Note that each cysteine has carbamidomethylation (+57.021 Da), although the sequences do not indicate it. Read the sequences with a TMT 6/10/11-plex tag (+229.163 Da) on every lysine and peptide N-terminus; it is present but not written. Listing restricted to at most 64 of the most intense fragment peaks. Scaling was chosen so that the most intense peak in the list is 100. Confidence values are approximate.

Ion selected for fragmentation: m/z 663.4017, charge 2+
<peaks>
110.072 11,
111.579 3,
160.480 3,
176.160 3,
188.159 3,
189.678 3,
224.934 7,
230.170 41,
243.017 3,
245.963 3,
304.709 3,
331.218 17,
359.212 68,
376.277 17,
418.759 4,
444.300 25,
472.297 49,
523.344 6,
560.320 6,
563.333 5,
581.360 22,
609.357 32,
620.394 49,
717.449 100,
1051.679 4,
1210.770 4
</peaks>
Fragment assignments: 110.072 = imm. H, 230.170 = intact tag, 331.218 = a1, 359.212 = b1, 376.277 = y1, 444.300 = a2, 472.297 = b2, 523.344 = y2, 581.360 = a3, 609.357 = b3, 620.394 = y3, 717.449 = y4
Peptide call: EIHPPFK (secure, 99%)
Modifications: only the fixed ones | Molecular formula: C58[13C]8H102N12[15N]2O14 | Calculated monoisotopic mass: 1324.7909 Da | Share of listed intensity explained: 89% | Bond coverage: 6 of 6 | Protein match: Ribosomal protein S6 kinase alpha-3 (RPS6KA3, P51812) | Protein's organism: Homo sapiens | Observed mass: 1324.789 Da | Order not fixed by the main ion series: none

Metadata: Organism of origin: Homo sapiens. The sample: material: lysate mix of HEK293, K-562, HepG2 cells and placenta; method: kinobeads pull-down, TMT labelled. The protease used was trypsin.